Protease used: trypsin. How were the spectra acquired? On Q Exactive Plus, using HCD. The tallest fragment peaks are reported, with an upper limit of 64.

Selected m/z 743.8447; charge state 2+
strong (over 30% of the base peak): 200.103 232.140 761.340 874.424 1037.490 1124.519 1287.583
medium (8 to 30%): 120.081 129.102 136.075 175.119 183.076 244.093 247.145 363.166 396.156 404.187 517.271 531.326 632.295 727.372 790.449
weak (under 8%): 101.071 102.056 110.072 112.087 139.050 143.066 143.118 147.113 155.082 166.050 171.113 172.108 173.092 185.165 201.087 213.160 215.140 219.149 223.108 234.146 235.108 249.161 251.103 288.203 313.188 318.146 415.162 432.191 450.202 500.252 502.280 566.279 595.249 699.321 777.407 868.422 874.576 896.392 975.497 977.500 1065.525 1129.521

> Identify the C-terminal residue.
R = arginine.

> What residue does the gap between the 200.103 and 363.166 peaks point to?
The match is tyrosine (Y): gap 163.063, residue mass 163.063.

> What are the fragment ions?
175.119 -> y1 +R | 232.140 -> y2 +G | 404.187 -> y4 +GD | 517.271 -> y5 +I | 632.295 -> y6 +D | 761.340 -> y7 +E | 874.424 -> y8 +I | 1037.490 -> y9 +Y | 1124.519 -> y10 +S | 1287.583 -> y11 +Y | 200.103 -> b2 +AQ | 363.166 -> b3 +Y | 450.202 -> b4 +S | 699.321 -> y12-H2O 2+ | 183.076 -> b2-NH3 | 432.191 -> b4-H2O | 595.249 -> b5-H2O | 172.108 -> a2 | 143.118 -> IG-CO internal | 171.113 -> IG internal | 223.108 -> YS-CO internal | 251.103 -> YS internal | 101.071 -> immonium Q | 102.056 -> immonium E | 112.087 -> immonium R-NH3 | 136.075 -> immonium Y

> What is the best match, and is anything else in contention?
AQYSYIEDIGDGR 0.99

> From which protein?
Chitosanase (Mp_4g10530, A0AAF6B8H3), residues 57 to 69.

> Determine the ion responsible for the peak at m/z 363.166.
The peak at m/z 363.166 comes from b3, that is, the first 3 residues (AQY), charge 1+.

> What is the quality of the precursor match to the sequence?
Error in ppm: +0.8 (calculated m/z 743.8441).